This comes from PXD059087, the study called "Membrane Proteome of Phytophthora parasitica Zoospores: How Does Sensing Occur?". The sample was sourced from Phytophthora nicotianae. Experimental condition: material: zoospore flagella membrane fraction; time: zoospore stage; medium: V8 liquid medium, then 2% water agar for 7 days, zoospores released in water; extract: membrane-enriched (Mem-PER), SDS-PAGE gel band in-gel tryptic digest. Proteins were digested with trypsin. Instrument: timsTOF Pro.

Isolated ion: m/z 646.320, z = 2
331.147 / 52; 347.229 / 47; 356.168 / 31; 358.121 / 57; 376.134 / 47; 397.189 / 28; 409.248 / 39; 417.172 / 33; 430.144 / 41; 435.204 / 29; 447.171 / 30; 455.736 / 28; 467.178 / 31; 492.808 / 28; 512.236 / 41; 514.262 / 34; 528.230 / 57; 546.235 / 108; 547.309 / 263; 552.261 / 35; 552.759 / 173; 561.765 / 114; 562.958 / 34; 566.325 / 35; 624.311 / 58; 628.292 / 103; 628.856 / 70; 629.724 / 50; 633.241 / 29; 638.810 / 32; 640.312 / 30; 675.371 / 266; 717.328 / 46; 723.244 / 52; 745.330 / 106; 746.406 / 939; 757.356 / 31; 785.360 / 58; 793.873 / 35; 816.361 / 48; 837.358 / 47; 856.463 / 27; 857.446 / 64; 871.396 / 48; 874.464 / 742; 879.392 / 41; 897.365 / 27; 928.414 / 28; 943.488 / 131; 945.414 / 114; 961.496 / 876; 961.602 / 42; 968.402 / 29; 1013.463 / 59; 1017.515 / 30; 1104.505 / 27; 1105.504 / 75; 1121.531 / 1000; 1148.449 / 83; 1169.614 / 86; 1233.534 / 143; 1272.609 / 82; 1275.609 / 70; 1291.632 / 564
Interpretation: GLC(cam)SQAQAESLK
Estimated confidence: 0.99
Mods: carbamidomethylation on C3
Monoisotopic mass: 1290.6238 Da
Precursor neutral mass: 1290.625 Da
Order taken from the database: G1-L2, S10-K12
Matched peaks:
m/z 1121.53: y10
m/z 746.41: y7
m/z 961.50: y9
m/z 874.46: y8
m/z 1291.63: precursor
m/z 675.37: y6
m/z 547.31: y5
m/z 552.76: y10-NH3^2
m/z 943.49: y9-H2O
m/z 945.41: b9
m/z 546.24: b5
m/z 745.33: b7
m/z 528.23: b5-H2O
m/z 331.15: b3
m/z 816.36: b8
m/z 347.23: y3
m/z 552.26: y10-H2O^2
m/z 1104.51: y10-NH3